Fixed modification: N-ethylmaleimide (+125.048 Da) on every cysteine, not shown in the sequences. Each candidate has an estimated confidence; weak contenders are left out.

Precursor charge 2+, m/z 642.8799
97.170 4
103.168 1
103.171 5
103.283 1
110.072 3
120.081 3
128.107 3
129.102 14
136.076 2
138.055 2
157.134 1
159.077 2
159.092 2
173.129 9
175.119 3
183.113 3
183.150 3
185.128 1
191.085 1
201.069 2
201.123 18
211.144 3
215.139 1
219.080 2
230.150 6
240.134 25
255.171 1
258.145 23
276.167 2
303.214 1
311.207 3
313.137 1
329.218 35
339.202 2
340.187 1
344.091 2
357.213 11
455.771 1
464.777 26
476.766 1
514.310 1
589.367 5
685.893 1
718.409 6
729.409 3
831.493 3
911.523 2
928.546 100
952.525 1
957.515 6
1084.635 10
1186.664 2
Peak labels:
175.119,y1 +R
276.167,y2 +T
589.367,y5 +SLL
718.409,y6 +E
831.493,y7 +L
928.546,y8 +P
464.777,y8++
514.310,y9++ +V
1084.635,y10 +G
201.123,b2 +VT
258.145,b3 +G
357.213,b4 +V
911.523,y8-NH3
455.771,y8-H2O++
183.113,b2-H2O
240.134,b3-H2O
339.202,b4-H2O
173.129,a2
230.150,a3
329.218,a4
159.077,internal TG
183.150,internal PL-CO
211.144,internal PL
215.139,internal LT
340.187,internal PLE
Candidate sequences:
1. VTGVPLESLLTR - almost certain
Modified residues: none | Molecular formula: C57H101N15O18 | Calculated mass: 1283.7449 Da | Share of listed intensity explained: 81% | Bond coverage: 8 of 11 | Source protein: DNA polymerase delta catalytic subunit (PolD1, P54358) | Protein's organism: Drosophila melanogaster | Neutral mass: 1283.745 Da

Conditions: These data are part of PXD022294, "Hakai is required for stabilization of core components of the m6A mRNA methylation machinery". The sample under study is from Drosophila melanogaster. Recorded for this sample: strain: S2R+; material: cells; genotype: control knockdown (lacZ dsRNA). Proteolysis was carried out with trypsin. Run on Q Exactive Plus, fragmented with HCD.